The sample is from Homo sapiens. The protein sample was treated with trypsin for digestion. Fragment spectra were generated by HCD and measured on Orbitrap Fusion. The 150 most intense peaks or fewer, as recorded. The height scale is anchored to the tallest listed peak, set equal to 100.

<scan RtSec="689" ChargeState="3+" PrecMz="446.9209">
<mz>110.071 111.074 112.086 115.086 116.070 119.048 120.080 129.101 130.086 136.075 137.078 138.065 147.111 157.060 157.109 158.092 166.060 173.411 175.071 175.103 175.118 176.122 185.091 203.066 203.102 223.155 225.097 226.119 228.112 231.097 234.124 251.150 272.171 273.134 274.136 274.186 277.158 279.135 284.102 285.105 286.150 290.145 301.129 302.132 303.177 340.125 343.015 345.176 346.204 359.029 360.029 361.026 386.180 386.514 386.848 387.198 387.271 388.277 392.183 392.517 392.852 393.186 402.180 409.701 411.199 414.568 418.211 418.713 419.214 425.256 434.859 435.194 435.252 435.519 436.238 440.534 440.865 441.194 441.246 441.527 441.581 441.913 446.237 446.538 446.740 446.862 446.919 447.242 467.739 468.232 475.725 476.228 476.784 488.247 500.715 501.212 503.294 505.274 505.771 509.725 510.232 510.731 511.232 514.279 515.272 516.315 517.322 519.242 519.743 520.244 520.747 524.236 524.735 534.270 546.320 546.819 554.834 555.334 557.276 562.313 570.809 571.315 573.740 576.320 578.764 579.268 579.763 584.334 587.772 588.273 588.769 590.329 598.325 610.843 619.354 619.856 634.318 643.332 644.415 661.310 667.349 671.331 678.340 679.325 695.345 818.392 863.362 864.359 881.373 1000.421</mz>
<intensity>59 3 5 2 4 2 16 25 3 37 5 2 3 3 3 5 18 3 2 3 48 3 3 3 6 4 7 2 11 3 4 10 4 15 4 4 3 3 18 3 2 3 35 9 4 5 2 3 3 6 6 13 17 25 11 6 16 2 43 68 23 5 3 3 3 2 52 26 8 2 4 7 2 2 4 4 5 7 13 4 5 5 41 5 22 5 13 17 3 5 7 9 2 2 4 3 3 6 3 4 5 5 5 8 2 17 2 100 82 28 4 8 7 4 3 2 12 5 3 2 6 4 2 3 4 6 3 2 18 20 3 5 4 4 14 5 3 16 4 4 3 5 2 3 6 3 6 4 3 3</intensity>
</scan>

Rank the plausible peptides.
TERPPNKEIVR
Certainty: 99%

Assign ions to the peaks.
immonium R-17 (112.09); y1-18 (157.11); y1-17 (158.09); y1 (175.12); y1 M+1 (176.12); a2 (203.10); b2 (231.10); y2 (274.19); b3 (387.20); y3 (387.27); y3 M+1 (388.28); parent-17(3+) (441.25); parent-17(3+) M+1 (441.58); parent-17(3+) M+2 (441.91); parent(3+) (446.92); b8-18(2+) (467.74); b8-17(2+) (468.23); y8(2+) (476.78); y4 (516.32); y4 M+1 (517.32); y9-17(2+) (546.32); y9-17(2+) M+1 (546.82); y9(2+) (554.83); y9(2+) M+1 (555.33); y10-17(2+) (610.84); y10(2+) (619.35); y10(2+) M+1 (619.86); y5 (644.42); a6 (667.35); b6 (695.35)

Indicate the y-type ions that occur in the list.
y1, y2, y3, y4, y5, y8, y9 and y10.